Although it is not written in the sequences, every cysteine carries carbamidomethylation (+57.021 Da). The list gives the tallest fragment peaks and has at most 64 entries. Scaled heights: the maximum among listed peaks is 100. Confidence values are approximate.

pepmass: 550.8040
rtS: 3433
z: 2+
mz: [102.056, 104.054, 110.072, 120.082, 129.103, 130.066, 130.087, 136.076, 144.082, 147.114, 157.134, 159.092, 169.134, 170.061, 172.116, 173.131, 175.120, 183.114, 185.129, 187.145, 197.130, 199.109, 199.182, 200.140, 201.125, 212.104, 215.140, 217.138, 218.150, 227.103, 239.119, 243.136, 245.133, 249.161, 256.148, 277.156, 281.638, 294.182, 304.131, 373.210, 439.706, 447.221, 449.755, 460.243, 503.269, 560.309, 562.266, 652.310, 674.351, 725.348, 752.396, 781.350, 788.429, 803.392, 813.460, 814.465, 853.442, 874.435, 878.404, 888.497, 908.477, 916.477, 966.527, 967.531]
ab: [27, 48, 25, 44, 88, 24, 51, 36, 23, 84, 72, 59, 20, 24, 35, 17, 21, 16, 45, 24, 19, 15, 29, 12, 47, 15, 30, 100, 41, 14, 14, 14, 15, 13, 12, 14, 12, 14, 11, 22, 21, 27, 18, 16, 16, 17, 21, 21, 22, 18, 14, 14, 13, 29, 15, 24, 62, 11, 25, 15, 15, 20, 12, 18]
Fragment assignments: {"147.114": "y1", "218.150": "y2", "447.221": "y5", "560.309": "y6", "674.351": "y7", "803.392": "y8", "916.477": "y9", "185.129": "b2", "129.103": "y1-18", "130.087": "y1-17", "200.140": "y2-18", "201.125": "y2-17", "157.134": "a2", "102.056": "immonium E"}
First choice: ALIENIGGDAK
Est. probability: 99%
Alternatives: none
Modifications: none | Precursor mass error: +5.5 ppm | Intensity explained: 34% | Cleavages seen: 7 of 10 | Protein match: MoaB/Mog domain-containing protein (CAALFM_C603820CA, Q5A8J1) | Neutral mass: 1099.593 Da | Order not shown by the fragments: A1-L2, G7-D9

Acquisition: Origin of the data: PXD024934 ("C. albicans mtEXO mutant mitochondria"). Species sampled: Candida albicans. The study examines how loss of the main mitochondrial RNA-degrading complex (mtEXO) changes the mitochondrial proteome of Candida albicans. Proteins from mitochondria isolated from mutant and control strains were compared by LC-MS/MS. Recorded for this sample: material: isolated mitochondria; extract: FASP trypsin digest. Digestion was done with trypsin. Instrument: LTQ Orbitrap Elite, HCD.